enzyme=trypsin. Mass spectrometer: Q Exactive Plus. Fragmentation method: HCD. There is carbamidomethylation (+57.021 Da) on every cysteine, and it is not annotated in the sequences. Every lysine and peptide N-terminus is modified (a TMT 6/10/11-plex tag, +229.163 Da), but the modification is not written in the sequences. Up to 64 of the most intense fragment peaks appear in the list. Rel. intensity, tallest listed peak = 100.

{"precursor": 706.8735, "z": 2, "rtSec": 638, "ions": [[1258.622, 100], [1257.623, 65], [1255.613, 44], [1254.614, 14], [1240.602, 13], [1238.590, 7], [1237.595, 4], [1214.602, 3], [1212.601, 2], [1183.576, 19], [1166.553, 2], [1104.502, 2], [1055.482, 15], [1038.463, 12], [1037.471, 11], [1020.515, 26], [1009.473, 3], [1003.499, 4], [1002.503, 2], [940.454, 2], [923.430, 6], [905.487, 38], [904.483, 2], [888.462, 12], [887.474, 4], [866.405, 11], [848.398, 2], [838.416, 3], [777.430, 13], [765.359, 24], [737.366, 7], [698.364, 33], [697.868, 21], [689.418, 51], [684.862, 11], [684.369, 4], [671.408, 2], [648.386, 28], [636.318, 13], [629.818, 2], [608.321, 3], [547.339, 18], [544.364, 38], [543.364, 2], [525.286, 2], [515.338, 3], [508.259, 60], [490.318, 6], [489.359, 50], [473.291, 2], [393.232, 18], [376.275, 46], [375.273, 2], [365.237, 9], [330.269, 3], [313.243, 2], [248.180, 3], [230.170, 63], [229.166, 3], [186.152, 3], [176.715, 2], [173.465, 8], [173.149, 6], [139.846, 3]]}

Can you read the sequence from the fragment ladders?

The 2+ precursor at m/z 706.8735 corresponds to a neutral mass of 1411.732 Da.

y ions in order from the C-terminus, measured from water plus a proton (19.018):
y1 376.275: +357.257 = K(+229.16)
y2 490.318: +114.043 = N
y3 547.339: +57.021 = G
y4 648.386: +101.047 = T
y5 777.430: +129.044 = E
y6 905.487: +128.057 = Q
y7 1020.515: +115.028 = D
What remains between the final y ion and the whole peptide (MH+)? 392.22 = Y with the terminal +229.16

b ions, from the N-terminus, starting at a proton (1.007):
b1 393.232: +392.225 = Y with the terminal +229.16
b2 508.259: +115.027 = D
b3 636.318: +128.059 = Q
b4 765.359: +129.041 = E
b5 866.405: +101.046 = T
b6 923.430: +57.025 = G
b7 1037.471: +114.041 = N
Remaining mass between the last b ion and MH+ - H2O: 357.26 = K(+229.16)

Peptide matched to the spectrum: YDQETGNK, computed mass 1411.735 Da.

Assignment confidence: 0.99
Ion assignments:
230.17  tag ion
365.24  a1
376.28  y1
393.23  b1
473.29  y2-NH3
490.32  y2
508.26  b2
547.34  y3
608.32  a3
636.32  b3
648.39  y4
697.87  prec-H2O(2+)
698.36  prec-NH3(2+)
737.37  a4
765.36  b4
777.43  y5
838.42  a5
848.40  b5-H2O
866.41  b5
887.47  y6-H2O
888.46  y6-NH3
905.49  y6
923.43  b6
1002.50  y7-H2O
1009.47  a7
1020.52  y7
1037.47  b7